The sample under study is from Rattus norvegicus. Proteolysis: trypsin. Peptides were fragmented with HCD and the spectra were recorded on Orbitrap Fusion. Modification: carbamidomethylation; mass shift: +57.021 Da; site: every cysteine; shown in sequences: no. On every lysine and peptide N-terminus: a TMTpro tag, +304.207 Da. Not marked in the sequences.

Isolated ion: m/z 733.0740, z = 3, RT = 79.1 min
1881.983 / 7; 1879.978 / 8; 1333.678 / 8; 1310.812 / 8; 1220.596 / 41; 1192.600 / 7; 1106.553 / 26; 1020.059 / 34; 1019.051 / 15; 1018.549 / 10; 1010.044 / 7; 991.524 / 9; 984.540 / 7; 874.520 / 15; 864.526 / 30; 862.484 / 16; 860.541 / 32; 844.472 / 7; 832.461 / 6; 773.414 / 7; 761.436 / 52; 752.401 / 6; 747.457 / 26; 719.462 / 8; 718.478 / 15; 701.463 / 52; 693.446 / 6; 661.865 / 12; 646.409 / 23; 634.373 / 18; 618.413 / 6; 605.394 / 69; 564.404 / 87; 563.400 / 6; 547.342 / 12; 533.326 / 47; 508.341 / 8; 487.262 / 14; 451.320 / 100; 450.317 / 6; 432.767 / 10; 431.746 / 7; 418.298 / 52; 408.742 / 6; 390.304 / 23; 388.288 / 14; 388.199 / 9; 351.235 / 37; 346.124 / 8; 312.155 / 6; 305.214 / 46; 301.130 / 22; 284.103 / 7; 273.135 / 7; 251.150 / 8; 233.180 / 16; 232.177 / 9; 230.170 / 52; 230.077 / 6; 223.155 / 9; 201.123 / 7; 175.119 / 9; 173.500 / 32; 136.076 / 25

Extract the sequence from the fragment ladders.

The precursor, m/z 733.0740 with charge state 3+, has neutral mass 2196.200 Da.

The y ladder begins at 19.018 (water plus a proton) and is read from the C-terminus:
y1 451.320: +432.302 = K(+304.21)
y2 564.404: +113.084 = L/I
y3 701.463: +137.059 = H
y4 864.526: +163.063 = Y
Delta mass, final y ion to intact peptide (MH+): 1332.68 = a stretch that the mass alone does not identify

b ladder, read from the N-terminal end, beginning with a proton (1.007):
b1 418.298: +417.291 = L/I with the terminal +304.21
b2 533.326: +115.028 = D
b3 646.409: +113.083 = L/I
b4 761.436: +115.027 = D
b5 862.484: +101.048 = T
b6 991.524: +129.040 = E
b7 1106.553: +115.029 = D
b8 1220.596: +114.043 = N
b9 1333.678: +113.082 = L/I

Peptide: IDLDTEDNIYHLK | calculated mass: 2196.192 Da. The masses do not tell L from I, so that choice is not read from the ladders.

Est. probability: 99%
Fragment ions: 451.320 -> y1 | 564.404 -> y2 | 701.463 -> y3 | 761.436 -> b4 | 418.298 -> b1 | 533.326 -> b2 | 305.214 -> whole tag | 1220.596 -> b8 | 351.235 -> y3²⁺ | 864.526 -> y4 | 1106.553 -> b7 | 136.076 -> immonium Y | 390.304 -> a1 | 646.409 -> b3 | 301.130 -> internal-YH | 862.484 -> b5 | 432.767 -> y4²⁺ | 991.524 -> b6 | 223.155 -> internal-HL-CO | 346.124 -> internal-DTE | 1333.678 -> b9 | 251.150 -> internal-HL | 1192.600 -> a8 | 273.135 -> internal-YH-CO | 844.472 -> b5-H2O | 230.077 -> internal-DN | 618.413 -> a3